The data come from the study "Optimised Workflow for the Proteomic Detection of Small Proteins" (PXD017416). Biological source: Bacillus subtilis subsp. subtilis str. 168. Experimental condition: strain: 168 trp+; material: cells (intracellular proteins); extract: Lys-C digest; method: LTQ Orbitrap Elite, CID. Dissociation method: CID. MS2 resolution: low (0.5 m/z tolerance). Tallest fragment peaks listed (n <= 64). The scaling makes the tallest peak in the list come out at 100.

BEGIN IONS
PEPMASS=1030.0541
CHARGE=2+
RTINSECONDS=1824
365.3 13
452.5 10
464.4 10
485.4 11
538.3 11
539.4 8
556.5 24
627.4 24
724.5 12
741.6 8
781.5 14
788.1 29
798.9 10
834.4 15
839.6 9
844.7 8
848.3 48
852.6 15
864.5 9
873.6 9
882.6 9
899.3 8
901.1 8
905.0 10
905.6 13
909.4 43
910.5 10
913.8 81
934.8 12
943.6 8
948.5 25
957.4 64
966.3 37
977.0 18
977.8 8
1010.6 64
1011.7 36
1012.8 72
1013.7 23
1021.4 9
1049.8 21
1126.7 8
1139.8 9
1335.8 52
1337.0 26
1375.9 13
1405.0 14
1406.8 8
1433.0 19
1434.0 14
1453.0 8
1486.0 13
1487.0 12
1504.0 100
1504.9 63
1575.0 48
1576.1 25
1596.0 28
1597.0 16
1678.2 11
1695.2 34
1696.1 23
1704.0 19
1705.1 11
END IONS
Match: NKLEAPAPIDRNIYVMSK (secure, 98%)
Chemical formula: C91H151N25O27S
Calculated monoisotopic mass: 2058.0932 Da
Error: +0.2 ppm
Explained intensity: 71%
Backbone bonds with an ion: 13 of 17
What each peak is: 365.3 y3+, 464.4 y4+, 485.4 b4+, 556.5 b5+, 627.4 y5+, 724.5 b7+, 788.1 y14++, 848.3 b15++, 852.6 y15++, 909.4 y16++, 913.8 b16++, 934.8 b9+, 957.4 b17++, 1010.6 y8+, 1011.7 y8+ isotope, 1021.4 prec-H2O++, 1049.8 b10+, 1335.8 y11+, 1337.0 y11+ isotope, 1406.8 y12+, 1433.0 b13+, 1434.0 b13+ isotope, 1486.0 y13-H2O+, 1487.0 y13-H2O+ isotope, 1504.0 y13+, 1504.9 y13+ isotope, 1575.0 y14+, 1576.1 y14+ isotope, 1596.0 b14+, 1597.0 b14+ isotope, 1695.2 b15+, 1696.1 b15+ isotope, 1704.0 y15+, 1705.1 y15+ isotope